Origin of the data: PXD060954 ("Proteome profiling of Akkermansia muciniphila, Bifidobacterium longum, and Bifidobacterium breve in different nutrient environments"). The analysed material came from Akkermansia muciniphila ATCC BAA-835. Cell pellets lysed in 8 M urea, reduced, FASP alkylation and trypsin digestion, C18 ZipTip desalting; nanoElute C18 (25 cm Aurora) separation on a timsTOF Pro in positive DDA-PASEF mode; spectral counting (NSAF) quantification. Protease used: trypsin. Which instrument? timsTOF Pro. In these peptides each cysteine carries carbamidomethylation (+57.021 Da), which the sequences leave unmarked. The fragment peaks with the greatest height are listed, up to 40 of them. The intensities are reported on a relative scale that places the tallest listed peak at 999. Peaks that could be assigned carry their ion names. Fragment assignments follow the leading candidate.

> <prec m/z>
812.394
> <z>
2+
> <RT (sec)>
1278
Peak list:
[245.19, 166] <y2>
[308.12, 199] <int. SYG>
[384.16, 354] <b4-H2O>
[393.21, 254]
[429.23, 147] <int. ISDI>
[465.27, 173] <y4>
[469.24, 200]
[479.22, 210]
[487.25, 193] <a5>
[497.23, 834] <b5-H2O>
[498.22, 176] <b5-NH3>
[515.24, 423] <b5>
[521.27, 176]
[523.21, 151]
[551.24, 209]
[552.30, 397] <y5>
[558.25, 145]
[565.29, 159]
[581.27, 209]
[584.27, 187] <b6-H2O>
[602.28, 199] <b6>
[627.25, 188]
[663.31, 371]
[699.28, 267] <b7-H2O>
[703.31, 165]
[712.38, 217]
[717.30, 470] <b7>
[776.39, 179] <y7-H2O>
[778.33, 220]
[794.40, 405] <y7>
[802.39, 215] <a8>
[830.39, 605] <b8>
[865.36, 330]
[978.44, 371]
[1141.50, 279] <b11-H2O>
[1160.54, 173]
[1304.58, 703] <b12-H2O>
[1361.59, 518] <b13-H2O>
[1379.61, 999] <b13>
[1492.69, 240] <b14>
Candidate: ENASISDINQSYGIL
Reliability: very high
Modifications: none
Elemental formula: C69H110N18O27
Share of listed intensity explained: 69%
From protein: Transcriptional regulator MraZ (mraZ, B2UPK9)
Residues: 137-151
Species: Akkermansia muciniphila